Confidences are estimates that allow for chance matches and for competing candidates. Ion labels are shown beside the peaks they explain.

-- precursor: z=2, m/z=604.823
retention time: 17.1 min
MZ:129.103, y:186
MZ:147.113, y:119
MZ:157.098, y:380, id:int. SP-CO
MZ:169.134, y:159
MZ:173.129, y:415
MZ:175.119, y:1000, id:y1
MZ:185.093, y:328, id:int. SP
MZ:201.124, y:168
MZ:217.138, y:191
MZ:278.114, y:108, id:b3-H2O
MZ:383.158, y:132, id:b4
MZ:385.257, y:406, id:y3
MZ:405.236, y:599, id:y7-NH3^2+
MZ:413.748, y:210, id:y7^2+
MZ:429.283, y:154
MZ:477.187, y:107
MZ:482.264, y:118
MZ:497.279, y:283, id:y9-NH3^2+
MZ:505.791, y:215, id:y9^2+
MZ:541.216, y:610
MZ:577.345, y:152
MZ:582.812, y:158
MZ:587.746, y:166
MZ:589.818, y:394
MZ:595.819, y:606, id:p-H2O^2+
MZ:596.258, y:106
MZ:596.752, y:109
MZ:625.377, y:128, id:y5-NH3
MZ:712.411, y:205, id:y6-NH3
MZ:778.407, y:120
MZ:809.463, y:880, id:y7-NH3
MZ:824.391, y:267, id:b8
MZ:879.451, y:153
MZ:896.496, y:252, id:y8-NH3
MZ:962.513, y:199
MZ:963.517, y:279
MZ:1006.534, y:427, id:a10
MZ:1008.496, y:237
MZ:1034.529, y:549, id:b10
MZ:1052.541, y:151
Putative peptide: [-17.0265]-QSPSPSTRPIR
Confidence: 0.90
Modifications: cyclisation to pyroglutamate on the N-terminus
Molecular formula: C51H85N17O17
Calculated monoisotopic mass: 1207.6309 Da
Share of listed intensity explained: 61%
Cleavages seen: 4 of 10
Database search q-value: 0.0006
From protein: Serine/arginine repetitive matrix protein 1 (SRRM1, Q8IYB3)
Location: 712-722
Protein's organism: Homo sapiens
Measured neutral mass: 1207.631 Da

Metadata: Derived from Homo sapiens. The study characterises the protein content of stress granules in a neural human cell model carrying wild-type FUS or the ALS-linked FUS P525L mutant. Stress granules induced by arsenite were immunoprecipitated through GFP-tagged G3BP1, with beads-only controls, in triplicate. The sample: material: stress granule immunoprecipitate; genotype: FUS wild type; treatment: anti-GFP pull-down (GFP-G3BP1); stress: sodium arsenite 0.5 mM. Protease used: trypsin. Setup: Orbitrap Exploris 480, HCD.